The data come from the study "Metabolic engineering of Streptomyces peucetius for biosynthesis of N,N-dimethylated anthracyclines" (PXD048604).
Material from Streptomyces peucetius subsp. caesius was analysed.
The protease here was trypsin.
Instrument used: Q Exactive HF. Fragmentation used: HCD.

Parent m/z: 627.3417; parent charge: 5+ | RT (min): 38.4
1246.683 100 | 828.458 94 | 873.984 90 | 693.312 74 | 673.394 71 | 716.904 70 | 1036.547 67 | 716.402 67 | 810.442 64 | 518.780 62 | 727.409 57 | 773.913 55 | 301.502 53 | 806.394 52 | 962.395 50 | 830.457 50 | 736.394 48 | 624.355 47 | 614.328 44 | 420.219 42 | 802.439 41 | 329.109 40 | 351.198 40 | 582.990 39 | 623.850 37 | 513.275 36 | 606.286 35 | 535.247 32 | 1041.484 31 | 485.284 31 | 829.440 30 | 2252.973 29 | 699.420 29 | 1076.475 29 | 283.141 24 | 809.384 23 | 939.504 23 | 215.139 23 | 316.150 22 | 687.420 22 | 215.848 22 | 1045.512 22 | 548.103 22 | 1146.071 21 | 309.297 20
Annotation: {"y_6": 673.39, "y_7": 802.44, "y_8": 939.50, "y_9": 1036.55, "y_9^2+": 518.78, "y_11": 1246.68, "y_11^2+": 623.85, "y_13^2+": 716.40, "y_14^2+": 773.91, "y_15^2+": 830.46, "y_16^2+": 873.98, "y_16^3+": 582.99, "b_2": 215.14, "b_4": 485.28, "b_6": 727.41, "b_7": 828.46, "b_7-18": 810.44, "b_9-17^2+": 513.28, "internal TVD": 316.15, "y_11^2+ iso1": 624.36, "y_13^2+ iso1": 716.90}
First choice: TINRLETVDSGSISIDGKPLPHEGKELAR
Est. probability: 0.90
Modifications: none; Matched intensity: 58%